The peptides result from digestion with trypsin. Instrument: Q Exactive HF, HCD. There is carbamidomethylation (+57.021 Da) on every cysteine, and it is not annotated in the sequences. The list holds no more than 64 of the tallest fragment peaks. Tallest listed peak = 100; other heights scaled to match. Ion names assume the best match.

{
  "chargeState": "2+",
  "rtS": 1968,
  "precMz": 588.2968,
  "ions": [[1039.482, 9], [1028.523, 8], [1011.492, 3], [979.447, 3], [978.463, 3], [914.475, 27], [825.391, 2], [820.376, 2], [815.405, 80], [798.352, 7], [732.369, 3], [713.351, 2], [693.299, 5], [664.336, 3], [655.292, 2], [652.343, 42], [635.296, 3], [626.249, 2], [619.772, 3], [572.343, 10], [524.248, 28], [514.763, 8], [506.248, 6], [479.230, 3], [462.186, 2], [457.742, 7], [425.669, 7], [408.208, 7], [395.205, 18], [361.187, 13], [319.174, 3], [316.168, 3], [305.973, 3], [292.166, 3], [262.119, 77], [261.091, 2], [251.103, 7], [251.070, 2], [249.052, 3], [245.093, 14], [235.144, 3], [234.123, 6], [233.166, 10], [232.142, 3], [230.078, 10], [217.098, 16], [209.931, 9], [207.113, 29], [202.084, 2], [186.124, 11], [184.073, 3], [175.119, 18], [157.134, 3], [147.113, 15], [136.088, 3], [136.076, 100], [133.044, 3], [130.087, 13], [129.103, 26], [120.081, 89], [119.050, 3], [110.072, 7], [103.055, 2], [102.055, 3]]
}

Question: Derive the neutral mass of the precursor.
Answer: Evaluating 2 × (m/z − 1.00728) gives 1174.579 Da.

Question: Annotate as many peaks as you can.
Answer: {"102.055": "Imm-E", "120.081": "Imm-F", "136.076": "Imm-Y", "175.119": "y1", "232.142": "y2", "234.123": "a2", "245.093": "b2-NH3", "262.119": "b2", "292.166": "internal-YK", "361.187": "b3", "395.205": "y3", "408.208": "y6^2", "457.742": "y7^2", "514.763": "y8^2", "524.248": "b4", "652.343": "b5", "815.405": "y6", "914.475": "y7", "1011.492": "y8-NH3", "1028.523": "y8"}

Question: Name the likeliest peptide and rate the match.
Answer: FNVYKEYGR
Confidence: secure, 99%

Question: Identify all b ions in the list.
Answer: b2, b3, b4 and b5.

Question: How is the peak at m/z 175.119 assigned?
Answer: For m/z 175.119, the assignment is y1: the last residue (R), charge 1+.